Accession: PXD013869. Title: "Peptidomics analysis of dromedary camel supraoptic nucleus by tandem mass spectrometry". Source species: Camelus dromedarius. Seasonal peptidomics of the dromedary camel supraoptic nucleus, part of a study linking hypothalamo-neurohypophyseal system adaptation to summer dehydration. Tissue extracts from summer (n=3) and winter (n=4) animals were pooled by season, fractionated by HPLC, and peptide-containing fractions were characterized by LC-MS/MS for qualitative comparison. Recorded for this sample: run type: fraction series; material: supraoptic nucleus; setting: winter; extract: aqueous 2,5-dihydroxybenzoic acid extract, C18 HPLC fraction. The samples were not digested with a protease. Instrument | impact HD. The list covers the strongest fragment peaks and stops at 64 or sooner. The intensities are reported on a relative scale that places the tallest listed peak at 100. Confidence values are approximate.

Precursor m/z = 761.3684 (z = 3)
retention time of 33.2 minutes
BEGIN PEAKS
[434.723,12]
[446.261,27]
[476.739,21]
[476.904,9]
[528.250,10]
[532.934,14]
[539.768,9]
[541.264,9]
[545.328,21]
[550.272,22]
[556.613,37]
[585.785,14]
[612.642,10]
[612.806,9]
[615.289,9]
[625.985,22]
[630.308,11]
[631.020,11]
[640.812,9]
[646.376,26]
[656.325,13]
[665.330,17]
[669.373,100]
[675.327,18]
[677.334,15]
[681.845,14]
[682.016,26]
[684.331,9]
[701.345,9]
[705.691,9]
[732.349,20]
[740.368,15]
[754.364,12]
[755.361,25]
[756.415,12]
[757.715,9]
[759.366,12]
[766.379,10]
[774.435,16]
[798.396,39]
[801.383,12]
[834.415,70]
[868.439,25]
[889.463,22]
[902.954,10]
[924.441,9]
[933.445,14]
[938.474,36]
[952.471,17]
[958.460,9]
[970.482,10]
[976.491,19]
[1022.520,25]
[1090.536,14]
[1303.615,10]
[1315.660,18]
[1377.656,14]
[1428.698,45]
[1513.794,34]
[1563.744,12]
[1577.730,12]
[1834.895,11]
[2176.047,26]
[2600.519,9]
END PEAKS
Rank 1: YSHYKQATVGDVNTERPGM(ox)L (toss-up, 55%)
Precursor neutral mass: 2281.083 Da
Annotation: precursor-H2O 3+ = 755.36, b13 2+ = 732.35, b12 2+ = 675.33, y8 = 933.45, b9 2+ = 539.77